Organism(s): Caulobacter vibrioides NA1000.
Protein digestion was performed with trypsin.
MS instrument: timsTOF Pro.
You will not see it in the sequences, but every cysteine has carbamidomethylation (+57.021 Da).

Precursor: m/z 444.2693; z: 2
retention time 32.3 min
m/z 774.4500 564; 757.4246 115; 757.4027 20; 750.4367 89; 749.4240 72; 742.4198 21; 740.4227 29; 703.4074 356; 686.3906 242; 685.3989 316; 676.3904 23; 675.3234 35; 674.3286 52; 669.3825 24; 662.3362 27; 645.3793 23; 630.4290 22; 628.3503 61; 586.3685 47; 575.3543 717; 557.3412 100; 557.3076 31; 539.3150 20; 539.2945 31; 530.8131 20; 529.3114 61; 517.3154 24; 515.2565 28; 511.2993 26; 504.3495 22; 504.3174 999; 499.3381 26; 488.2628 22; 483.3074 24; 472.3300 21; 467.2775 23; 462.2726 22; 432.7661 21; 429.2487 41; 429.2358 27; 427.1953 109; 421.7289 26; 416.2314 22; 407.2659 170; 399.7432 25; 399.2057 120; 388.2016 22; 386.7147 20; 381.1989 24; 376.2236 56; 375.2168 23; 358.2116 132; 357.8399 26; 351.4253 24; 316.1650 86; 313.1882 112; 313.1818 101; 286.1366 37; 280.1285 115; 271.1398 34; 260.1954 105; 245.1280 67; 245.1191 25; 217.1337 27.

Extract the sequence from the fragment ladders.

The neutral mass calculated from the precursor m/z 444.2693 and charge 2+ is 886.524 Da.

y series (read from the C-terminus; start 19.018, water plus a proton):
y2 260.1954: +241.1776 = perhaps K + L/I (order unknown)
y3 407.2659: +147.0705 = F
y4 504.3174: +97.0515 = P
y5 575.3543: +71.0369 = A
y6 703.4074: +128.0531 = Q
y7 774.4500: +71.0426 = A
Subtract the last y ion from the whole peptide (MH+): 113.08 = L/I

From the N-terminus, the b series, with one proton (1.007) as its origin:
b(n) 313.1882: +312.1809 = an unread stretch
b(n) 628.3503: +315.1621 = an unread stretch
Last b -> MH+ - H2O (whole peptide): 241.17 = perhaps K + L/I (order unknown)

What the steps support is LAQAPF[241.1776 Da]; they leave the rest open. Each L may be isoleucine.

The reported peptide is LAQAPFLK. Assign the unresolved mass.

LK weighs 241.179, for the gap of 241.1776.
Total: 886.528 Da calculated, 886.524 Da from the precursor.

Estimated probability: 99%
Peak annotations: 260.1954 -> y2, 407.2659 -> y3, 504.3174 -> y4, 575.3543 -> y5, 703.4074 -> y6, 774.4500 -> y7, 313.1882 -> b3, 628.3503 -> b6, 686.3906 -> y6-17, 757.4246 -> y7-17, 217.1337 -> internal-PF-28, 245.1280 -> internal-PF, 271.1398 -> internal-AQA, 316.1650 -> internal-APF, 358.2116 -> internal-PFL, 429.2487 -> internal-APFL